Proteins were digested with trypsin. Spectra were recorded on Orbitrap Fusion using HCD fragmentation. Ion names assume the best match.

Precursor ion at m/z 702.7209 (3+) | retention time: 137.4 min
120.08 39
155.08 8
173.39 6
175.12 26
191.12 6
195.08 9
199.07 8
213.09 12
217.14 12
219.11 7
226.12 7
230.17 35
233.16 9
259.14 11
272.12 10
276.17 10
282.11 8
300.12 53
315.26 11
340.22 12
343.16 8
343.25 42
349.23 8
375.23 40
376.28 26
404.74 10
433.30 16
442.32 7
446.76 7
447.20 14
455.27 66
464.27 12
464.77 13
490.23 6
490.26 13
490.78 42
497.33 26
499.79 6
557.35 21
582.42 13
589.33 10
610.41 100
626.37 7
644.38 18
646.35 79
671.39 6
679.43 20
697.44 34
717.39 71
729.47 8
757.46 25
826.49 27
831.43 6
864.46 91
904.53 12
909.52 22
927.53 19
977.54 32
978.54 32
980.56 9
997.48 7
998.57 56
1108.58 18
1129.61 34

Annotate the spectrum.
y1: 175.12
y2: 276.17
y3: 375.23
y4: 490.26
y5: 589.33
y6: 646.35
y7: 717.39
y8: 864.46
y9: 977.54
y10: 1108.58
b1: 343.25
b3: 497.33
b4: 610.41
b5: 697.44
b6: 826.49
b7: 927.53
b8: 998.57
b9: 1129.61
y2-NH3: 259.14
b5-H2O: 679.43
b7-H2O: 909.52
b8-H2O: 980.56
a1: 315.26
a4: 582.42
internal PG: 155.08
internal FA-CO: 191.12
internal FA: 219.11
internal GVD: 272.12
internal AGVD: 343.16
imm. F: 120.08
whole tag: 230.17
y9 isotope: 978.54

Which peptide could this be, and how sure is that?
[+229.1629]-LPGISETAMIFAGVDVTR
P(correct): 0.99

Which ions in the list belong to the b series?
b1, b3, b4, b5, b6, b7, b8 and b9.

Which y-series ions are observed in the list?
y1, y2, y3, y4, y5, y6, y7, y8, y9 and y10.